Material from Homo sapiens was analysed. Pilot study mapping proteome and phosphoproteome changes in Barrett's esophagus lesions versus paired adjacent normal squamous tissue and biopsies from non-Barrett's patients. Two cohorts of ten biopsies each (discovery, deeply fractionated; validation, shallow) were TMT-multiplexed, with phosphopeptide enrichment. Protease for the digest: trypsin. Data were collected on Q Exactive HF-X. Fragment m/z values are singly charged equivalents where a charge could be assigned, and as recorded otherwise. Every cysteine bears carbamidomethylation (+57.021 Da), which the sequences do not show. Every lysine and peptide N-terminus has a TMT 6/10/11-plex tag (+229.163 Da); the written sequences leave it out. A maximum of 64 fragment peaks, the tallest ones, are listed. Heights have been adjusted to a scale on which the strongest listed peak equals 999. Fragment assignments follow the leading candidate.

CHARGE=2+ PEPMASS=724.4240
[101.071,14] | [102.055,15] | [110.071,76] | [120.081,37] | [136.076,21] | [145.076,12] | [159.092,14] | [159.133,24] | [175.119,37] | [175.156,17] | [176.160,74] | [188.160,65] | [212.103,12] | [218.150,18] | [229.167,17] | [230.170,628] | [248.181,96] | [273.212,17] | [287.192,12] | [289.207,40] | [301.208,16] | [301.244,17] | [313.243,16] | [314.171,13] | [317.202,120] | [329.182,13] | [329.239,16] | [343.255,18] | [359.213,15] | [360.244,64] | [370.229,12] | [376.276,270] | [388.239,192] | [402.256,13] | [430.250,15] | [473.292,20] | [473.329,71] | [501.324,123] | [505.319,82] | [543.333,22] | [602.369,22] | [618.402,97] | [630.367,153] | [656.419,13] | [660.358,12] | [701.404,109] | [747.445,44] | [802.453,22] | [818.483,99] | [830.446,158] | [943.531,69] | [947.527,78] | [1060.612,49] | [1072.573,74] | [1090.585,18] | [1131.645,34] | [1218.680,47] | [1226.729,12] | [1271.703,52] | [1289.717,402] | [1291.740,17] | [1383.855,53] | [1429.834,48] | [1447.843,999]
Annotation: 376.276 -> y1 +K, 505.319 -> y2 +E, 618.402 -> y3 +L, 747.445 -> y4 +E, 818.483 -> y5 +A, 947.527 -> y6 +E, 1060.612 -> y7 +I, 1131.645 -> y8 +A, 317.202 -> b1 +S, 388.239 -> b2 +A, 501.324 -> b3 +I, 630.367 -> b4 +E, 701.404 -> b5 +A, 830.446 -> b6 +E, 943.531 -> b7 +L, 1072.573 -> b8 +E, 370.229 -> b2-H2O, 289.207 -> a1, 360.244 -> a2, 473.329 -> a3, 602.369 -> a4, 802.453 -> a6, 1447.843 -> prec, 314.171 -> int(AIE), 102.055 -> E immonium, 230.170 -> tag ion
First choice: SAIEAELEK, 99%
Calculated mass: 1446.8336 Da
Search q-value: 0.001
Protein match: Chromogranin-A (CHGA, P10645)
Taxon: Homo sapiens
Stretches of unproven order: none